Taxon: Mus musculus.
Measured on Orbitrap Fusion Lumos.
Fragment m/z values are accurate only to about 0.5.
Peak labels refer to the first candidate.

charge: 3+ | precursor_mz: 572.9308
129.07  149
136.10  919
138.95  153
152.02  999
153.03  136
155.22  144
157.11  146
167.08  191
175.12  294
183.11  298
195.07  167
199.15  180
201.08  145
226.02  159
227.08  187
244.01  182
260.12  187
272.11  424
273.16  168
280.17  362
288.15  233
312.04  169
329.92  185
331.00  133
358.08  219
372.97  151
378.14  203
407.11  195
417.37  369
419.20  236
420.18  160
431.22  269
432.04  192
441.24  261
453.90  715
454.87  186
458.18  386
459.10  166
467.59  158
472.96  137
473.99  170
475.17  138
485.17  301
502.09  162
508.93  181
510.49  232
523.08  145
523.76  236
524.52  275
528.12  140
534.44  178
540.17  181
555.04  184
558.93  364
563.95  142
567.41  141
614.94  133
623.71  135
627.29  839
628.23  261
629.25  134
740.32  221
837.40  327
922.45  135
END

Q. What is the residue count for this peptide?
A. A total of 14 residues.

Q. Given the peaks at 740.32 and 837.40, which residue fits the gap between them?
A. Difference 97.08, in line with proline (P) (residue mass 97.05).

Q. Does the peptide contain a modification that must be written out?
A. Yes; phosphorylation on S7.

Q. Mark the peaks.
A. 157.11 = y1-H2O+, 175.12 = y1+, 226.02 = b2-H2O+, 227.08 = b2-NH3+, 244.01 = b2+, 280.17 = y7+++, 358.08 = b3-NH3+, 419.20 = y7++, 441.24 = y3+, 453.90 = y8-H3PO4++, 485.17 = b4-H2O+, 558.93 = y10-H3PO4++ or y9++, 627.29 = y5+, 628.23 = y5+ 13C, 740.32 = y6+, 837.40 = y7+

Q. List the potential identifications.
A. QDMQPLS[Phospho]PISVHER
Reliability: 0.99

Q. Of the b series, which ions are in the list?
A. b2.

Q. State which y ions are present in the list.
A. y1, y3, y5, y6 and y7.

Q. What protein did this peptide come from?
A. Retinoblastoma-like protein 1 (Rbl1, Q64701), residues 634 to 647.

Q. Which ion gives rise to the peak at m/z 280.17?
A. For m/z 280.17, the assignment is y7+++: the last 7 residues (PISVHER), charge 3+.